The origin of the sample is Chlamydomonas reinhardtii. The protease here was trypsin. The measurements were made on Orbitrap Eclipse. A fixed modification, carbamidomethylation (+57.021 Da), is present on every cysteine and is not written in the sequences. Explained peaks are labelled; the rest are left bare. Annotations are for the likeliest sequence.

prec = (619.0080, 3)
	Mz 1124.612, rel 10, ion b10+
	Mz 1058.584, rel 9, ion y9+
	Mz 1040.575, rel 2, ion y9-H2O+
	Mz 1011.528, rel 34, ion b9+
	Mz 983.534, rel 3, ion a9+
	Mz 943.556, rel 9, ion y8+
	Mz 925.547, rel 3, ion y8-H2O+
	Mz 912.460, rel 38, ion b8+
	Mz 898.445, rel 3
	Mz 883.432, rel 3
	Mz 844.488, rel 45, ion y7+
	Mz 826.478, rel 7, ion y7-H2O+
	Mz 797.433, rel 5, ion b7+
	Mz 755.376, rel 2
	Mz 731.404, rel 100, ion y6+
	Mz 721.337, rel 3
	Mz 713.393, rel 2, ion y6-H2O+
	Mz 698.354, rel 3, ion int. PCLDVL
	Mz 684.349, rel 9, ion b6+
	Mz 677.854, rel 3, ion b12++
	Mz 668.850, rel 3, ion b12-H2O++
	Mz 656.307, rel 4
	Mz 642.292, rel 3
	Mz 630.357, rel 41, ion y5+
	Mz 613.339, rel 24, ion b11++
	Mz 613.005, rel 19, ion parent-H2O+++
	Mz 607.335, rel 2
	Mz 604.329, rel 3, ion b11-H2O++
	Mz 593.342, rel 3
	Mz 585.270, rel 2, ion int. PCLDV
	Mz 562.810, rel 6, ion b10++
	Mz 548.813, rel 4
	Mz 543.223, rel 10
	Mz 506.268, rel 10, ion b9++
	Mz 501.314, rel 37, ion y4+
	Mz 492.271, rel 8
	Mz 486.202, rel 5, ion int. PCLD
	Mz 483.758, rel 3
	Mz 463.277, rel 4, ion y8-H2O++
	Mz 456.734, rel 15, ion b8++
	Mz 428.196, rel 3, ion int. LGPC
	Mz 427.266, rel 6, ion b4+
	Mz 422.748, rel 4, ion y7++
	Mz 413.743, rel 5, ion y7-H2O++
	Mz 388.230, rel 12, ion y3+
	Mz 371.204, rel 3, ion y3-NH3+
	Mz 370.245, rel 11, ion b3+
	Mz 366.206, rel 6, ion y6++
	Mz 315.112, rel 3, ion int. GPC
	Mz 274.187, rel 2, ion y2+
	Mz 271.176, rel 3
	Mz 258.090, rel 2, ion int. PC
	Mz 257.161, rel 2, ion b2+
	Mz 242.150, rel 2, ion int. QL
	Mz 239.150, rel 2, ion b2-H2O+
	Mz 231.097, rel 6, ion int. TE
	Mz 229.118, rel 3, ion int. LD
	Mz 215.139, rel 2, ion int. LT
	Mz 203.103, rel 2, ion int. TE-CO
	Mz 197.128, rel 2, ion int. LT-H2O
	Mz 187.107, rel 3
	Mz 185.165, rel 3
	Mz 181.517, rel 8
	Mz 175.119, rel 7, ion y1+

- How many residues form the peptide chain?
  Number of residues: 16.

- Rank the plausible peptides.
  {"KQLGPCLDVLTEINVR": "firm"}

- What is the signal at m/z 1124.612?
  For m/z 1124.612, the assignment is b10+: the first 10 residues (KQLGPCLDVL), charge 1+.

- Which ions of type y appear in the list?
  y1, y2, y3, y4, y5, y6, y7, y8 and y9.

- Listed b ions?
  b2, b3, b4, b6, b7, b8, b9, b10, b11 and b12.

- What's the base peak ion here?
  You are looking at y6+ at m/z 731.404, which corresponds to the last 6 residues (TEINVR), charge 1+.